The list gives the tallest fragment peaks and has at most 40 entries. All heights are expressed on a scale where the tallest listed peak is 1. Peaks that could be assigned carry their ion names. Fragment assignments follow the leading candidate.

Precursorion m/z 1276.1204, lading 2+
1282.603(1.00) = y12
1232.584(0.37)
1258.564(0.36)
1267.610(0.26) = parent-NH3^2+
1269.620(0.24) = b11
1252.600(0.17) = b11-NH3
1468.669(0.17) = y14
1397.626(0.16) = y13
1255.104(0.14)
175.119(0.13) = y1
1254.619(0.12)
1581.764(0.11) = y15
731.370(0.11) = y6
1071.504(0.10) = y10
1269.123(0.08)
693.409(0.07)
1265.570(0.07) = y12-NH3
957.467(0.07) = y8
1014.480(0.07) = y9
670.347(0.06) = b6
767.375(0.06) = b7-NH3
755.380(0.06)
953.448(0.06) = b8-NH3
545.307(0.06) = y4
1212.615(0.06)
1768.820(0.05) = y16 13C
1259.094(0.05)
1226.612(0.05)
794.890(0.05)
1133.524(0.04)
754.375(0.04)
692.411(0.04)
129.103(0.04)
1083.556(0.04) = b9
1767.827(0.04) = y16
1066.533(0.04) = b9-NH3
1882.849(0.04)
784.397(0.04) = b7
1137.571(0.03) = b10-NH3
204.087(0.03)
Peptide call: [Carbamyl]-KIDAAQNWLADPNGGPEGEEQIR
Match confidence: 0.99
Calculated monoisotopic mass: 2550.2099 Da | Error: +6.4 ppm | Bonds covered: 12 of 22 | Protein match: Vinculin (VCL, P18206) | Stretches of unproven order: K1-Q6, P12-N13, P16-E17, G18-E19, E20-I22

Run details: Material from Homo sapiens was analysed. Conditions of this sample: material: cell line; strain: KURAMOCHI. Cleaved with trypsin. Peptides were fragmented with HCD.